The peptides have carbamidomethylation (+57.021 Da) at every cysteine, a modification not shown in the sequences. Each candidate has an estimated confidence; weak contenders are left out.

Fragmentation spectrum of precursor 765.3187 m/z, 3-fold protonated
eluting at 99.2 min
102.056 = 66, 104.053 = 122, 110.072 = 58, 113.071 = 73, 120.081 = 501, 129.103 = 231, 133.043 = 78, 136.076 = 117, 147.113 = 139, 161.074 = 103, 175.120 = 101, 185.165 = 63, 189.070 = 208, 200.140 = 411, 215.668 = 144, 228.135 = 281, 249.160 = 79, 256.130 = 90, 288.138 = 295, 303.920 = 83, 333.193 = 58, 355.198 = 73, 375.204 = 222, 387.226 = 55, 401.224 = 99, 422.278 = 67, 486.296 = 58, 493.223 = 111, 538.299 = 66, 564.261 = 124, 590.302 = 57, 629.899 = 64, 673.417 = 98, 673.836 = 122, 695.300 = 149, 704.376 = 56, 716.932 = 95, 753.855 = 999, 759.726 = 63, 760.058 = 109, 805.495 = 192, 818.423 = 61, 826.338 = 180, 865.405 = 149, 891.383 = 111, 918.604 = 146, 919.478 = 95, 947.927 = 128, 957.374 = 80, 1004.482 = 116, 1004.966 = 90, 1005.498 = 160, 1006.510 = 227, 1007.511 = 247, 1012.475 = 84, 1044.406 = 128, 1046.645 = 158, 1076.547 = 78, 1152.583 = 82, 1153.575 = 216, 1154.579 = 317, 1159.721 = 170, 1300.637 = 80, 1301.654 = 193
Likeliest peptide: EKGEATCITEMSMMMACWK (high, 90%)
PTMs: only the fixed ones
Elemental formula: C93H152N24O31S6
Bond coverage: 8 of 18
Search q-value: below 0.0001
Measured neutral mass: 2292.934 Da
Fragment matches: 102.056 -> a1+, 104.053 -> immonium M, 129.103 -> y1-H2O+, 133.043 -> immonium C(cam), 147.113 -> y1+, 333.193 -> y2+, 493.223 -> y3+, 564.261 -> y4+, 695.300 -> y5+, 826.338 -> y6+, 957.374 -> y7+, 1044.406 -> y8+

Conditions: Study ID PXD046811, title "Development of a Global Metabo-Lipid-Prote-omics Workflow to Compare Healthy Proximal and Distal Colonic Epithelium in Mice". Derived from Mus musculus. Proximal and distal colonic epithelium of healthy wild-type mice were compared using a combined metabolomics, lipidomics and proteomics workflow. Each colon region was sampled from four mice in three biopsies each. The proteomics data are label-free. Experimental condition: genotype: wild type; health: healthy. The enzyme used for digestion was trypsin. For these measurements the instrument was Q Exactive HF-X and fragmentation was done by HCD.